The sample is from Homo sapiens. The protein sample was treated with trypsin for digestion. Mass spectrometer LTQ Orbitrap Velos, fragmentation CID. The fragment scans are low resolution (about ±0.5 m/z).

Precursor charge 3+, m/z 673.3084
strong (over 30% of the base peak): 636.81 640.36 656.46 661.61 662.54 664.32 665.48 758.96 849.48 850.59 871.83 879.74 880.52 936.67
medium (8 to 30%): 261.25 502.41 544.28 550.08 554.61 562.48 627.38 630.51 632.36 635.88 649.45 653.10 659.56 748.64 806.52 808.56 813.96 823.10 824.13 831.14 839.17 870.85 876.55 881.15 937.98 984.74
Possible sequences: {"GIHENETDSWTVM(+15.99)QINK": "90%"}
Formula: C85H132N24O31S; From protein: Nucleolus and neural progenitor protein (NEPRO, Q6NW34); Species: Homo sapiens
Peaks accounted for: y2 (261.25) | y4 (502.41) | y5-NH3 (632.36) | b11++ (635.88) | y5 (649.45) | y6 (748.64) | b13++ (758.96) | b14-H2O++ (813.96) | b14++ (823.10) | y7 (849.48) | b15++ (879.74) | b16++ (936.67)